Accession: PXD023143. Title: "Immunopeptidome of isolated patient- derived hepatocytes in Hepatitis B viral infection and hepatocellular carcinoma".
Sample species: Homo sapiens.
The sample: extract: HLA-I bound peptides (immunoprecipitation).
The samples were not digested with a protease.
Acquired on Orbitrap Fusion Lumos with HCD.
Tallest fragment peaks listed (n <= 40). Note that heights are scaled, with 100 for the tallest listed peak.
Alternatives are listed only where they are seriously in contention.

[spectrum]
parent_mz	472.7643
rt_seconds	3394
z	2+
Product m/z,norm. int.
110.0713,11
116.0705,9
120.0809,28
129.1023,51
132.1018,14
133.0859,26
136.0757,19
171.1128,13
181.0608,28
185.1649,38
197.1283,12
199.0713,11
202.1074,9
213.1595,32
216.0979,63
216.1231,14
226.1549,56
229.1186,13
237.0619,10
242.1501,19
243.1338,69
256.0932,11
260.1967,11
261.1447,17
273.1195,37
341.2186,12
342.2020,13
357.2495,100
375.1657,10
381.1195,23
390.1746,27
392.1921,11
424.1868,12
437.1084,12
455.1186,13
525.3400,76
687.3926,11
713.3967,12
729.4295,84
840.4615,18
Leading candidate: SQGFPAPKI (confidence 99%)
PTMs: none | Elemental formula: C44H69N11O12 | Error: +1.4 ppm | Cleavages seen: 6 of 8 | Organism: Homo sapiens | Measured neutral mass: 943.514 Da
What each peak is: 132.1018: y1+ | 260.1967: y2+ | 357.2495: y3+ | 525.3400: y5+ | 729.4295: y7+ | 216.0979: b2+ | 273.1195: b3+ | 840.4615: y8-NH3+ | 199.0713: b2-NH3+ | 256.0932: b3-NH3+ | 226.1549: int(PK) | 120.0809: imm F